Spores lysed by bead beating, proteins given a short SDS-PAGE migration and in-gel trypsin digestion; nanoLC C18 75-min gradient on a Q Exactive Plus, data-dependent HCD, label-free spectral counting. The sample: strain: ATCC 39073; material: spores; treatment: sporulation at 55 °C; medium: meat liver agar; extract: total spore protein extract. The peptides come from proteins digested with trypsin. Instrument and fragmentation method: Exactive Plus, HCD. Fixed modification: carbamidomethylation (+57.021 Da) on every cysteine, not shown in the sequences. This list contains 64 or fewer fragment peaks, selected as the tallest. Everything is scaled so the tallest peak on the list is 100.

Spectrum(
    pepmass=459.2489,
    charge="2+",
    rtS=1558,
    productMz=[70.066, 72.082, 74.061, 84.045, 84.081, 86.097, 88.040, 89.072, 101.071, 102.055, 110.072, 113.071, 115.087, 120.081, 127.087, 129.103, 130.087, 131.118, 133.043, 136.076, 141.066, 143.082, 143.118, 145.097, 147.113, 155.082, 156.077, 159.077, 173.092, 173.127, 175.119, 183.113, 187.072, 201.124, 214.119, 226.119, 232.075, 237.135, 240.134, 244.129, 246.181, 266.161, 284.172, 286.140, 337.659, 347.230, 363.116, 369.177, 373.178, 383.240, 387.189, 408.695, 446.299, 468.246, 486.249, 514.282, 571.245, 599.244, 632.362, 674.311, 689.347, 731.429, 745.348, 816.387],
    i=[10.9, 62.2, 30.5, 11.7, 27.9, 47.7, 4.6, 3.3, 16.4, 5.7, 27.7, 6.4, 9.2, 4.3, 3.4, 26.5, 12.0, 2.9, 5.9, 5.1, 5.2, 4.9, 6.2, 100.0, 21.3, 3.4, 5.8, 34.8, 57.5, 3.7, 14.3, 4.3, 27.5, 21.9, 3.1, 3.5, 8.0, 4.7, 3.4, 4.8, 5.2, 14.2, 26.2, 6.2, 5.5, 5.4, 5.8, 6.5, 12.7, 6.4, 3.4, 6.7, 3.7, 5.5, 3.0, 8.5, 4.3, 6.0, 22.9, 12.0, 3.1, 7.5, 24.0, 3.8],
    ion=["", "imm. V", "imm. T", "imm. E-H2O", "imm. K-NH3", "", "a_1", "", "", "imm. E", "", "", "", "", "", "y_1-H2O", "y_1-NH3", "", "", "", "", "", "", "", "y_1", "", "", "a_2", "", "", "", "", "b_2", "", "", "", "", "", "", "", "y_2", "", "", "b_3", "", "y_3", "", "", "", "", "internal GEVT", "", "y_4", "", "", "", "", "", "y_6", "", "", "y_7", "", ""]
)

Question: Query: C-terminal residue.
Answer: K, lysine.

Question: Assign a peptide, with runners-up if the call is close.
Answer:
1) DAVGEVTVK: 0.99